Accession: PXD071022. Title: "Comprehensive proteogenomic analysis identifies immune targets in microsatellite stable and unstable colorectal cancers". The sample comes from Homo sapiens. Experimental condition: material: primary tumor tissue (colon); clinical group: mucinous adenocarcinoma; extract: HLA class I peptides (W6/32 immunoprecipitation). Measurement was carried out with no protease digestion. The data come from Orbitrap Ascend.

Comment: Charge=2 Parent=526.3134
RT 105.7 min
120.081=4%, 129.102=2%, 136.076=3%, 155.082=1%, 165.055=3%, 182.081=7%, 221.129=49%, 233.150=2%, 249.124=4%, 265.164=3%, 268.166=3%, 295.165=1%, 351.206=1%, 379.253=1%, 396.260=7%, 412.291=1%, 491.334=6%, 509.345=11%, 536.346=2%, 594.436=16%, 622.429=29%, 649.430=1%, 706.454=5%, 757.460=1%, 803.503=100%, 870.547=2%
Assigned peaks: y1 = 182.081; y2 = 295.165; y4 = 536.346; y5 = 649.430; y6 = 706.454; y7 = 803.503; b2 = 249.124; b7 = 757.460; b8 = 870.547; a2 = 221.129; internal PG = 155.082; internal PGI = 268.166; internal PGIK = 396.260; internal GIKL = 412.291; internal PGIKL = 509.345; internal PGIKLI = 622.429; imm. F = 120.081; imm. Y = 136.076
Shortlist:
1. TFPGIKLIY	confident, 99%
Molecular formula: C53H82N10O12 | Monoisotopic mass: 1050.6114 Da | Bond coverage: 6 of 8